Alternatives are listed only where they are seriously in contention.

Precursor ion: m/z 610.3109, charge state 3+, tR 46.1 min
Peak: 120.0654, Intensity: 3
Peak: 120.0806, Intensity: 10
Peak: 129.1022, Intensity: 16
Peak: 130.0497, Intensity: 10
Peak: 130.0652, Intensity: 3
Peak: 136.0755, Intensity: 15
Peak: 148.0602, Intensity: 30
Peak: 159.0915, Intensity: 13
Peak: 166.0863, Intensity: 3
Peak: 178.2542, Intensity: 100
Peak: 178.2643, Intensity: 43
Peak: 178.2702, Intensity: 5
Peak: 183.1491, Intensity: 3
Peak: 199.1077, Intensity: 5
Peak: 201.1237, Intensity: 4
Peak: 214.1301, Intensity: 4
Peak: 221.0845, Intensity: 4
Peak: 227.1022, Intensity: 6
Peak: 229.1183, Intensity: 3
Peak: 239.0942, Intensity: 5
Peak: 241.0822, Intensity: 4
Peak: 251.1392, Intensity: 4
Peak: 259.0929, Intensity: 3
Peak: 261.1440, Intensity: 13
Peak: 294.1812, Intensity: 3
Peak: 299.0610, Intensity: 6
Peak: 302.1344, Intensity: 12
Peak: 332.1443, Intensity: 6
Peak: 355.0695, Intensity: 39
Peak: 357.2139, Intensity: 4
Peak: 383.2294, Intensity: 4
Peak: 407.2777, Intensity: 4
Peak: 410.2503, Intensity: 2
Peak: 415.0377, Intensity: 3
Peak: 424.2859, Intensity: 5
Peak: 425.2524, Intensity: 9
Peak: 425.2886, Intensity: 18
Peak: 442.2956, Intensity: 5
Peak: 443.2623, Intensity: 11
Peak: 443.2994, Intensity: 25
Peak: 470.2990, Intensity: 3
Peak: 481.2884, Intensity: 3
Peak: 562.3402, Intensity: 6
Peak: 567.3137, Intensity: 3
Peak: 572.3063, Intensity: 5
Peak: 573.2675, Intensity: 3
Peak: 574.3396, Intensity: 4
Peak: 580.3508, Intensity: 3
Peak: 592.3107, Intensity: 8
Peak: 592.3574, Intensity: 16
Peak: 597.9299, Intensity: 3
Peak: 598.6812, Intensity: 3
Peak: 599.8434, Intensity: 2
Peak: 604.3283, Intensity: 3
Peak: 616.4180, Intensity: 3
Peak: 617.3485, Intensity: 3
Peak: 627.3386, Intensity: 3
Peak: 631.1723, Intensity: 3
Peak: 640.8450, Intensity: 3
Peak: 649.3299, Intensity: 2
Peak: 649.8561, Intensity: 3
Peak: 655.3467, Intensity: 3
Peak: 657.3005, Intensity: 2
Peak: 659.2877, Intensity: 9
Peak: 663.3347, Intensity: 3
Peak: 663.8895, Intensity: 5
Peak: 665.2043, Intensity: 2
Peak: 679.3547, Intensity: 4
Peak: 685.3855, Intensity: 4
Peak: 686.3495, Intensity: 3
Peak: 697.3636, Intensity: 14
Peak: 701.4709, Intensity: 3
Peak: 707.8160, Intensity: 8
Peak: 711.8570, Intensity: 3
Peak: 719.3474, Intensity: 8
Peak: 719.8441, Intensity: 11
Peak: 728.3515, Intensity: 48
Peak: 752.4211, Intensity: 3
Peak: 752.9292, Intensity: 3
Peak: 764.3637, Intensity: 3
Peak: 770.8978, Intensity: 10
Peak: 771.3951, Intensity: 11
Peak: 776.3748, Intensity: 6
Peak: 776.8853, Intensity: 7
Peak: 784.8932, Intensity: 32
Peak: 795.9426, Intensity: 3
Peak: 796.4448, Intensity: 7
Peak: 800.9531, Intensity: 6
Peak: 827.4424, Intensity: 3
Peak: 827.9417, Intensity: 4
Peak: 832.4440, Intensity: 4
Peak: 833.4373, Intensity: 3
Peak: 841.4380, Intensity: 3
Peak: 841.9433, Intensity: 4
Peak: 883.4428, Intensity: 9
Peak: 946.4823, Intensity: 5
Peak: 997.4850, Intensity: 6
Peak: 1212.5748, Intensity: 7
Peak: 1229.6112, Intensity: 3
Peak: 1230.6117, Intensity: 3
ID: GRPVAESWNSQKDLLE
Confidence: very high, 99%
Formula: C79H125N23O27
Mass error: -0.4 ppm
Bond coverage: 10 of 15
Protein match: HLA class II histocompatibility antigen, DR beta 3 chain (HLA-DRB3, P79483)
Protein's organism: Homo sapiens
Residues the ladder does not order: G1-R2, P3-V4, E6-S7, S10-Q11, K12-D13
Assigned peaks: 728.35 (b13^2), 784.89 (b14^2), 148.06 (y1), 697.36 (b7), 261.14 (y2), 159.09 (imm(W)), 719.84 (b13-NH3^2), 130.05 (y1-H2O), 883.44 (b8), 719.35 (b13-H2O^2), 1212.57 (b11), 997.49 (b9), 776.37 (b14-NH3^2), 946.48 (y8), 679.35 (b7-H2O), 841.94 (b15^2 isotope), 832.44 (y7), 357.21 (internal KDL), 214.13 (b2), 841.44 (b15^2), 481.29 (b5), 470.30 (internal KDLL), 617.35 (y5), 410.25 (b4)

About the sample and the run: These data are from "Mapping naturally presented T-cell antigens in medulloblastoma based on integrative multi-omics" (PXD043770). Organism: Homo sapiens. Enzyme field: none; sample not digested. Run on Orbitrap Fusion Lumos, fragmented with HCD.